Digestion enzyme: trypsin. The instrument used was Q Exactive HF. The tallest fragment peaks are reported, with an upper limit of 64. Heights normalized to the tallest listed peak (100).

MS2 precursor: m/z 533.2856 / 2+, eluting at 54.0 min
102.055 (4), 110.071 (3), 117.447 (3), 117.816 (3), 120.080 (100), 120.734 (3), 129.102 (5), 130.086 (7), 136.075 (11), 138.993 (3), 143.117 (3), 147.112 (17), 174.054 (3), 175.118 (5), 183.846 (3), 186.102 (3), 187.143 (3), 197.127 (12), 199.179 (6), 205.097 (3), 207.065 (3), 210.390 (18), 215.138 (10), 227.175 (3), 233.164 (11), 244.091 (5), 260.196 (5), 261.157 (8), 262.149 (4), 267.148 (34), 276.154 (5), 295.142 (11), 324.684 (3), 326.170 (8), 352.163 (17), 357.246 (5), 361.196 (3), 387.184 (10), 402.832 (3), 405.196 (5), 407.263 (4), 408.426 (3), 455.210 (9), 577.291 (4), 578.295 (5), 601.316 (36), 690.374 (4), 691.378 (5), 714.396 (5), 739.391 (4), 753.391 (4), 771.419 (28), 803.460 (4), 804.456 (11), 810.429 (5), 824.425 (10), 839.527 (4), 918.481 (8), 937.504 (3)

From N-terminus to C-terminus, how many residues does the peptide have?
Length: 9 residues.

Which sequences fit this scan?
FFGLPVEEK
Confidence: very strong

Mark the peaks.
102.055 [E immonium]; 120.080 [F immonium]; 129.102 [y1-H2O]; 130.086 [y1-NH3]; 147.112 [y1]; 197.127 [int PV]; 205.097 [int FG]; 267.148 [a2]; 276.154 [y2]; 295.142 [b2]; 326.170 [int PVE]; 352.163 [b3]; 387.184 [y3-H2O]; 405.196 [y3]; 455.210 [int PVEE]; 601.316 [y5]; 714.396 [y6]; 771.419 [y7]; 918.481 [y8]

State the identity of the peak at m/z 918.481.
m/z 918.481 is identified as y8, representing the last 8 residues (FGLPVEEK), charge 1+.

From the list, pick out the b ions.
b2 and b3.

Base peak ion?
The ion F immonium accounts for m/z 120.080: the immonium ion of phenylalanine.